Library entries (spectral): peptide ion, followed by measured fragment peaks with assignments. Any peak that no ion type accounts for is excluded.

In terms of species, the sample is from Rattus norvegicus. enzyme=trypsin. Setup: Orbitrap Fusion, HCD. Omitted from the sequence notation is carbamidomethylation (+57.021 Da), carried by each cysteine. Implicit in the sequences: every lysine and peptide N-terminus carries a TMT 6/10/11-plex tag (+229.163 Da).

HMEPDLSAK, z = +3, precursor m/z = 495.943
BEGIN PEAKS
'183.113' '3.4' (internal LS-H2O)
'184.118' '3.4' (b1 2+)
'185.092' '7.9' (internal PD-CO)
'201.123' '4.8' (internal LS)
'209.092' '5.9' (internal EP-H2O)
'213.087' '46.5' (internal PD)
'227.103' '3.2' (internal EP)
'230.170' '100.0' (whole tag)
'305.155' '4.7' (b3-H2O 2+)
'314.160' '21.8' (b3 2+)
'326.171' '3.3' (internal PDL)
'339.235' '18.8' (a1)
'362.687' '8.7' (b4 2+)
'367.230' '96.9' (b1)
'376.276' '64.7' (y1)
'411.195' '6.0' (b5-H2O 2+)
'420.200' '13.5' (b5 2+)
'447.313' '54.8' (y2)
'470.275' '8.9' (a2)
'498.270' '39.6' (b2)
'516.335' '4.3' (y3-H2O)
'534.345' '84.1' (y3)
'599.318' '19.0' (a3)
'627.313' '60.3' (b3)
'647.429' '19.1' (y4)
'762.457' '12.7' (y5)
'839.392' '34.1' (b5)
'859.509' '5.0' (y6)
END PEAKS
Assignment confidence: almost certain, 99%

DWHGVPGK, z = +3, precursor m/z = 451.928
BEGIN PEAKS
'195.088' '3.2' (internal HG)
'230.171' '21.9' (whole tag)
'265.679' '17.2' (y3 2+)
'296.151' '11.1' (internal WH-CO)
'324.146' '5.0' (internal WH)
'334.672' '80.3' (b3 2+)
'345.198' '54.4' (b1)
'363.183' '43.6' (b4 2+)
'376.277' '28.1' (y1)
'381.168' '4.4' (internal WHG)
'433.298' '64.6' (y2)
'503.283' '11.5' (a2)
'530.351' '100.0' (y3)
'531.278' '19.0' (b2)
'640.342' '7.3' (a3)
'668.337' '10.5' (b3)
'725.359' '20.5' (b4)
END PEAKS
Assignment confidence: almost certain, 99%